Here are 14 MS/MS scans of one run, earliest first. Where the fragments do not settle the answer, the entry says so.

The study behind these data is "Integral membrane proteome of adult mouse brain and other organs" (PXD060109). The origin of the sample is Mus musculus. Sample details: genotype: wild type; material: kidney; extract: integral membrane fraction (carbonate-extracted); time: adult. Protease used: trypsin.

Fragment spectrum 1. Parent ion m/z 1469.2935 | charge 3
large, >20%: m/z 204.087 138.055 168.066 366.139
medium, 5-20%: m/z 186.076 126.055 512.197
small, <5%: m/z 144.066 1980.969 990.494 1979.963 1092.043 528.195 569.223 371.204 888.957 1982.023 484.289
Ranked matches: no peptide assigned

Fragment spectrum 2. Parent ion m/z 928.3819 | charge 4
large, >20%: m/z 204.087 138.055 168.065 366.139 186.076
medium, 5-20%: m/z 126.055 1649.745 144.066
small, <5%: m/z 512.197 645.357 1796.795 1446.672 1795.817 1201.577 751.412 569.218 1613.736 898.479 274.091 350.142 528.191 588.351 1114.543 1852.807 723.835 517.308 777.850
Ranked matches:
* NMSSEFYATQLR with an N-glycan of about 2264 Da, composition not settled - 90%
Peak labels: 138.055 -> ox HexNAc fragment; 144.066 -> ox HexNAc fragment; 168.065 -> ox HexNAc-2H2O; 186.076 -> ox HexNAc-H2O; 204.087 -> ox HexNAc; 366.139 -> ox HexHexNAc; 512.197 -> ox HexHexNAcFuc; 517.308 -> y4; 528.191 -> ox Hex2HexNAc; 588.351 -> y5; 723.835 -> Y0²⁺; 751.412 -> y6; 898.479 -> y7; 1114.543 -> y9; 1201.577 -> y10; 1446.672 -> Y0; 1649.745 -> Y1; 1795.817 -> Y1+Fuc; 1852.807 -> Y2

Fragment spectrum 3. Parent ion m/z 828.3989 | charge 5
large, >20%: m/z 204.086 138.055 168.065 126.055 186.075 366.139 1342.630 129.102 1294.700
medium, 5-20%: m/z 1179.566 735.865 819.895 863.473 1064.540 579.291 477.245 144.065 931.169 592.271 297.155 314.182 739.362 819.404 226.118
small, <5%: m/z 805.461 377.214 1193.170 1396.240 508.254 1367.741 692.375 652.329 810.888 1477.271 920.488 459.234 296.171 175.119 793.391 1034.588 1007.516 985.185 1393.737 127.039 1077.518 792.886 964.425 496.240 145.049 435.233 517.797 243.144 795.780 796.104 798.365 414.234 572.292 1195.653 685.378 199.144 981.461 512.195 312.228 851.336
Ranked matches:
* VVLVNTTHKPFDIHVLHPYR, glycosylated (about 1753 Da of glycan, composition uncertain) - 90%
Peak labels: 138.055 -> ox HexNAc fragment; 144.065 -> ox HexNAc fragment; 168.065 -> ox HexNAc-2H2O; 175.119 -> y1; 186.075 -> ox HexNAc-H2O; 199.144 -> b2; 204.086 -> ox HexNAc; 312.228 -> b3; 366.139 -> ox HexHexNAc; 435.233 -> y3; 512.195 -> ox HexHexNAcFuc; 517.797 -> y8²⁺; 572.292 -> y4; 685.378 -> y5; 795.780 -> Y0³⁺; 863.473 -> Y1³⁺; 931.169 -> Y2³⁺; 985.185 -> Y3³⁺; 1034.588 -> y8; 1193.170 -> Y0²⁺; 1294.700 -> Y1²⁺; 1367.741 -> Y1+Fuc²⁺; 1393.737 -> y11; 1396.240 -> Y2²⁺; 1477.271 -> Y3²⁺

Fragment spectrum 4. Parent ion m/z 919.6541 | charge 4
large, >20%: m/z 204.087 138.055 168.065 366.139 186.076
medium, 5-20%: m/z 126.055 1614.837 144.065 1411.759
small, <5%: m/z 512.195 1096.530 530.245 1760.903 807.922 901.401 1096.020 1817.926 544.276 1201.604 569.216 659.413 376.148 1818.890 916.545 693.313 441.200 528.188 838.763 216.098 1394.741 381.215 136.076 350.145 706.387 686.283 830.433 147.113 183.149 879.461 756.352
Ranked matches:
* AFYNGSLTAQIVK plus an N-glycan near 2264 Da; its composition is open - 90%
Peak labels: 136.076 -> Imm-Y; 138.055 -> ox HexNAc fragment; 144.065 -> ox HexNAc fragment; 147.113 -> y1; 168.065 -> ox HexNAc-2H2O; 186.076 -> ox HexNAc-H2O; 204.087 -> ox HexNAc; 366.139 -> ox HexHexNAc; 512.195 -> ox HexHexNAcFuc; 528.188 -> ox Hex2HexNAc; 659.413 -> y6; 706.387 -> Y0²⁺; 807.922 -> Y1²⁺; 916.545 -> y9; 1411.759 -> Y0; 1614.837 -> Y1; 1760.903 -> Y1+Fuc; 1817.926 -> Y2

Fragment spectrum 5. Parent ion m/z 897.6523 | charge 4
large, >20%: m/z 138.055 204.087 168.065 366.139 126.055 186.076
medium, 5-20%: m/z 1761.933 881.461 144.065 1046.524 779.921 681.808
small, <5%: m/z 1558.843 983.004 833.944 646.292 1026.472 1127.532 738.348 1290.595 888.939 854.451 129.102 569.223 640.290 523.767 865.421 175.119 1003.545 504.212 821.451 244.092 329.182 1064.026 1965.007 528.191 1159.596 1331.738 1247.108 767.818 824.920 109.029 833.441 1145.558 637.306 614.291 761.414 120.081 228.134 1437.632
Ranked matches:
* N[Glycan:HexNAc6Hex5]ISQILENTVKGDK - 90%
Mods: an N-glycan of composition HexNAc6Hex5 on N1 | Protein match: Meprin A subunit alpha (Mep1a, P28825)
Peak labels: 129.102 -> y1-H2O; 138.055 -> ox HexNAc fragment; 144.065 -> ox HexNAc fragment; 168.065 -> ox HexNAc-2H2O; 186.076 -> ox HexNAc-H2O; 204.087 -> ox HexNAc; 228.134 -> b2; 244.092 -> internal EN; 329.182 -> internal ISQ; 366.139 -> ox HexHexNAc; 528.191 -> ox Hex2HexNAc; 761.414 -> y7; 779.921 -> Y0²⁺; 881.461 -> Y1²⁺; 983.004 -> Y2²⁺; 1003.545 -> y9; 1064.026 -> Y3²⁺; 1331.738 -> y12; 1558.843 -> Y0; 1761.933 -> Y1; 1965.007 -> Y2

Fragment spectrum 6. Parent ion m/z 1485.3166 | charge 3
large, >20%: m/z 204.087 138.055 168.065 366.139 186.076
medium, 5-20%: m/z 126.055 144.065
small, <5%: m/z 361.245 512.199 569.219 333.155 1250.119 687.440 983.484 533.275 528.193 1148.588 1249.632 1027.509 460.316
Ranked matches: no confident match

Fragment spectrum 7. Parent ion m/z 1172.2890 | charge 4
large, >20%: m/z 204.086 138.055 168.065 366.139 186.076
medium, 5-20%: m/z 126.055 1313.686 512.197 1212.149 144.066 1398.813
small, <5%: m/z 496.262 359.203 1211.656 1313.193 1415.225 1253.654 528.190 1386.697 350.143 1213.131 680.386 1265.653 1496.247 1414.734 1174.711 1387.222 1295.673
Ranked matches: no confident match

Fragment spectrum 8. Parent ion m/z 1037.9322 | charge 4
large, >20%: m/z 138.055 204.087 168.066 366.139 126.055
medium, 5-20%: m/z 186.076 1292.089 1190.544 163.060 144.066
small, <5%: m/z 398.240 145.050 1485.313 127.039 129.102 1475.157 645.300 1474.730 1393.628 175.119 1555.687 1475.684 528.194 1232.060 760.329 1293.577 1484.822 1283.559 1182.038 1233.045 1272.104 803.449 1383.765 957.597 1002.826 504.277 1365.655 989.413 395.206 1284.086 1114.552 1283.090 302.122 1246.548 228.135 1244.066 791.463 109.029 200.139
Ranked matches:
* FKLDWLGNC[Carbamidomethyl]SGLNDDSYGYR with an N-glycan of about 1769 Da, composition not settled - 90%
Peak labels: 138.055 -> ox HexNAc fragment; 144.066 -> ox HexNAc fragment; 168.066 -> ox HexNAc-2H2O; 175.119 -> y1; 186.076 -> ox HexNAc-H2O; 200.139 -> internal LN-CO; 204.087 -> ox HexNAc; 228.135 -> internal LN; 366.139 -> ox HexHexNAc; 395.206 -> y3; 504.277 -> b4; 528.194 -> ox Hex2HexNAc; 645.300 -> y5; 760.329 -> y6; 803.449 -> b6; 989.413 -> y8; 1190.544 -> Y0²⁺; 1246.548 -> y11; 1292.089 -> Y1²⁺; 1393.628 -> Y2²⁺; 1555.687 -> Y4²⁺

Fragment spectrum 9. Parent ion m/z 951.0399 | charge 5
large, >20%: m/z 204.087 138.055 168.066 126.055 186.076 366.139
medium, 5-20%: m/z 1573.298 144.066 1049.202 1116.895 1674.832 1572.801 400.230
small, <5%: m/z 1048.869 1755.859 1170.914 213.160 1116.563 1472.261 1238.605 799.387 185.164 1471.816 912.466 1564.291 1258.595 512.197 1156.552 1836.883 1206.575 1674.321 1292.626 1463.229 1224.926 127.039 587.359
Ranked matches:
* VLINFFVGTDDKN[Glycan:HexNAc5Hex4Fuc1]STQHIIHFDQPR - 90%
Mods: an N-glycan of composition HexNAc5Hex4Fuc1 on N13 | Protein match: Neprilysin (Mme, Q61391)
Peak labels: 138.055 -> ox HexNAc fragment; 144.066 -> ox HexNAc fragment; 168.066 -> ox HexNAc-2H2O; 185.164 -> a2; 186.076 -> ox HexNAc-H2O; 204.087 -> ox HexNAc; 213.160 -> b2; 366.139 -> ox HexHexNAc; 400.230 -> y3; 512.197 -> ox HexHexNAcFuc; 587.359 -> b5; 799.387 -> y6; 912.466 -> y7; 1048.869 -> Y1³⁺; 1049.202 -> Y1³⁺ isotope; 1116.563 -> Y2³⁺; 1116.895 -> Y2³⁺ isotope; 1572.801 -> Y1²⁺; 1573.298 -> Y1²⁺ isotope; 1674.321 -> Y2²⁺

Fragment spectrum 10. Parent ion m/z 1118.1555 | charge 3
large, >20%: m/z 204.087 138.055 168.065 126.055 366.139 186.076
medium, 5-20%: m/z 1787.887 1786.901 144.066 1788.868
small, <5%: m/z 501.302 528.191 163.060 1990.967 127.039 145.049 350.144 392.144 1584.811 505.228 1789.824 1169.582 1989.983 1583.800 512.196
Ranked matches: no reliable match

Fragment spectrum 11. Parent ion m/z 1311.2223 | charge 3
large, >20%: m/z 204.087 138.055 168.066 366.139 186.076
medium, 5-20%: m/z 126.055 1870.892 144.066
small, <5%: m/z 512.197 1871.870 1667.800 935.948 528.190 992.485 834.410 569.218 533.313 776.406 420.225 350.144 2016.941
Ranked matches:
* FSLVNDSEGWLC[Carbamidomethyl]IK carrying about 2264 Da of N-glycan of unsettled composition - 90%
Peak labels: 138.055 -> ox HexNAc fragment; 144.066 -> ox HexNAc fragment; 168.066 -> ox HexNAc-2H2O; 186.076 -> ox HexNAc-H2O; 204.087 -> ox HexNAc; 366.139 -> ox HexHexNAc; 420.225 -> y3; 512.197 -> ox HexHexNAcFuc; 528.190 -> ox Hex2HexNAc; 533.313 -> y4; 776.406 -> y6; 834.410 -> Y0²⁺; 935.948 -> Y1²⁺; 992.485 -> y8; 1667.800 -> Y0; 1870.892 -> Y1; 2016.941 -> Y1+Fuc

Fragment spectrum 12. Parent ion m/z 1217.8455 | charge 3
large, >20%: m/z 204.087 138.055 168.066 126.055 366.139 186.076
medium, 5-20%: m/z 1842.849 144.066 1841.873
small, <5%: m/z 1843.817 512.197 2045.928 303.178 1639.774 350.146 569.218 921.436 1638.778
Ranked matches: no reliable match

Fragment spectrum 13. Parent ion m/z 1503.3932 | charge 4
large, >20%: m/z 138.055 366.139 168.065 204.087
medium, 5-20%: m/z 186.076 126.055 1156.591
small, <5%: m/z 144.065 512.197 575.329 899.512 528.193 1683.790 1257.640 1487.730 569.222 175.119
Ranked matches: none found

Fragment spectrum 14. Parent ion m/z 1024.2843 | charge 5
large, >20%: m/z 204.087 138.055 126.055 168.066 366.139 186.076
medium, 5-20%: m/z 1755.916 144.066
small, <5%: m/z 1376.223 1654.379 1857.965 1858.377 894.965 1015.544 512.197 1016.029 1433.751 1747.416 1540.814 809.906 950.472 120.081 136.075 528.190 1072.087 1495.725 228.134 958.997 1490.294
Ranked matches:
* N[Glycan:HexNAc5Hex4Fuc1]LTIDGTSYSLILQGLGNVVALDFDRVEER - 90%
Mods: an N-glycan of composition HexNAc5Hex4Fuc1 on N1 | Protein match: Low-density lipoprotein receptor-related protein 2 (Lrp2, A2ARV4)
Peak labels: 120.081 -> Imm-F; 136.075 -> Imm-Y; 138.055 -> ox HexNAc fragment; 144.066 -> ox HexNAc fragment; 168.066 -> ox HexNAc-2H2O; 186.076 -> ox HexNAc-H2O; 204.087 -> ox HexNAc; 228.134 -> b2; 366.139 -> ox HexHexNAc; 512.197 -> ox HexHexNAcFuc; 528.190 -> ox Hex2HexNAc; 809.906 -> y14²⁺; 894.965 -> y16²⁺; 950.472 -> y7; 958.997 -> y17²⁺; 1015.544 -> y18²⁺; 1072.087 -> y19²⁺; 1376.223 -> y25²⁺; 1433.751 -> y26²⁺; 1490.294 -> y27²⁺; 1540.814 -> y28²⁺; 1654.379 -> Y0²⁺; 1755.916 -> Y1²⁺